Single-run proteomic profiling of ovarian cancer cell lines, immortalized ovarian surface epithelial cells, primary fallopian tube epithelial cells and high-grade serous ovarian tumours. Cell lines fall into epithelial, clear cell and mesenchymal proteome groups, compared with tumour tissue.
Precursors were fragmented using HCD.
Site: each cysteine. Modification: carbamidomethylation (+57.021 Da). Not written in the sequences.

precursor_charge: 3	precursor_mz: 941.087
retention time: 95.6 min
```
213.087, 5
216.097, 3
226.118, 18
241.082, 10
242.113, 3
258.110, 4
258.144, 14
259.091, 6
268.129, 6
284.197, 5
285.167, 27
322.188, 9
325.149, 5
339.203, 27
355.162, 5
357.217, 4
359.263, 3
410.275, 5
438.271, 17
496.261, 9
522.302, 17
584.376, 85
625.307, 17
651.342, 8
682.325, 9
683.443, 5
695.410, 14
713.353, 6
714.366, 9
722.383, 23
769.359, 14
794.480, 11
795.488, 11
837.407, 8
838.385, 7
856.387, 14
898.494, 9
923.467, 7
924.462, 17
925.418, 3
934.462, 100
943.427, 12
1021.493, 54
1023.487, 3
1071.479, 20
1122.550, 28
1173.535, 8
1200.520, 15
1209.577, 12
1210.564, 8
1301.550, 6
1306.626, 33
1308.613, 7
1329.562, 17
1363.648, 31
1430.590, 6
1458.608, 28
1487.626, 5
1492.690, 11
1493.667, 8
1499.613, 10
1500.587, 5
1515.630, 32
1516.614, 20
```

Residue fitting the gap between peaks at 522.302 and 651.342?
With a residue mass of 129.043, glutamate (E) matches the gap of 129.040.

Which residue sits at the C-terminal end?
Residue: arginine (R).

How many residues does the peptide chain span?
Number of residues: 26.

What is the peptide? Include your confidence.
RQPNEGSSSQEEEGPSTSPDAESLFR [firm, 99%]

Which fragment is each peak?
| m/z | ion |
|---|---|
| 934.46 | y8 |
| 1021.49 | y9 |
| 1306.63 | y12 |
| 1515.63 | b14 |
| 1363.65 | y13 |
| 1122.55 | y10 |
| 1458.61 | b13 |
| 285.17 | b2 |
| 722.38 | y6 |
| 1071.48 | b10 |
| 226.12 | int(QP) |
| 522.30 | y4 |
| 1329.56 | b12 |
| 625.31 | b5 |
| 1200.52 | b11 |
| 769.36 | b7 |
| 856.39 | b8 |
| 943.43 | b9 |
| 1209.58 | y11 |
| 1492.69 | y14 |
| 241.08 | int(EE-18) |
| 682.33 | b6 |
| 322.19 | y2 |
| 496.26 | b4 |
| 651.34 | y5 |
| 837.41 | y7 |
| 838.39 | b8-18 |
| 259.09 | int(EE) |
| 213.09 | int(PD) |
| 1487.63 | a14 |
| 258.11 | int(QE) |
| 242.11 | int(GPS) |
| 216.10 | int(SQ) |
| 925.42 | b9-18 |

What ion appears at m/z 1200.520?
m/z 1200.520 = b11; the first 11 residues (RQPNEGSSSQE), charge 1+.

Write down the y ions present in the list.
y2, y4, y5, y6, y7, y8, y9, y10, y11, y12, y13 and y14.

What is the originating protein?
Melanoma-associated antigen 4 (MAGEA4, P43358), residues 82 to 107.

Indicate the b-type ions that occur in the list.
b2, b4, b5, b6, b7, b8, b9, b10, b11, b12, b13 and b14.